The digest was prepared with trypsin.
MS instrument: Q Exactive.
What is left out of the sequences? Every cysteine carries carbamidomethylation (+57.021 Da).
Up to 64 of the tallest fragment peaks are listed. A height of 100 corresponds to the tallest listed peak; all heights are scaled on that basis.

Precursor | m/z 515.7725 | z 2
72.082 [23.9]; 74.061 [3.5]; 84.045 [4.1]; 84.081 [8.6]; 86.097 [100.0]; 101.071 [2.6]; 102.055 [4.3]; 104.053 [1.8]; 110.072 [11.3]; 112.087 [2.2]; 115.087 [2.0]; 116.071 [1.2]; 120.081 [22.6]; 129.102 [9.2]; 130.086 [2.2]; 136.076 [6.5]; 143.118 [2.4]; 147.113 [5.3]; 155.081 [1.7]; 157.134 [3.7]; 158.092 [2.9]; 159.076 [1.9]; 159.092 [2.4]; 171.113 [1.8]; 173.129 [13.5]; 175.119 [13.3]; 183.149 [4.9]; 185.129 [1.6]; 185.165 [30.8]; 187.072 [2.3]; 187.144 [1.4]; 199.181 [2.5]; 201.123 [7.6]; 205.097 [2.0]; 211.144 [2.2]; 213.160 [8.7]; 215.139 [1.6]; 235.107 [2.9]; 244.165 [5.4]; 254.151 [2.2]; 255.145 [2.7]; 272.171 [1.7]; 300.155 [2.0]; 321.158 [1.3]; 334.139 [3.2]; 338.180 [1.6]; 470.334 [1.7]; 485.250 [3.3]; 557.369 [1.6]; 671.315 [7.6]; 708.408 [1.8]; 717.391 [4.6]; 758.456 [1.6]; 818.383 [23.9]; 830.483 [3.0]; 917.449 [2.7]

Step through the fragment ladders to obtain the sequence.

The 2+ precursor ion, m/z 515.7725, has neutral mass 1029.530 Da.

y ladder (C-terminus first), start = water + proton (19.018):
y1 175.119: +156.101 = R
y2 338.180: +163.061 = Y
y3 485.250: +147.070 = F
y(n) 671.315: +186.065 = a gap that may be W, or A + D, or E + G (this step gives no order)
y(n) 818.383: +147.068 = F
y(n) 917.449: +99.066 = V
Taking the last y ion from MH+ leaves 113.09 = L/I

Sequence with mass gaps: LVF<186.065>FYR. Each L may be isoleucine.

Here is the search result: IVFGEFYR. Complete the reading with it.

186.065: GE, 186.064 by calculation
Whole peptide: calculated 1029.528 Da, measured 1029.530.

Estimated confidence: 99%
Fragment assignments: 72.082 immonium V, 84.045 immonium E-H2O, 86.097 immonium L/I, 102.055 immonium E, 112.087 immonium R-NH3, 120.081 immonium F, 136.076 immonium Y, 158.092 y1-NH3, 159.076 internal GE-CO, 175.119 y1, 185.165 a2, 187.072 internal GE, 205.097 internal FG, 213.160 b2, 321.158 y2-NH3, 334.139 internal FGE, 338.180 y2, 485.250 y3, 671.315 y5, 818.383 y6, 917.449 y7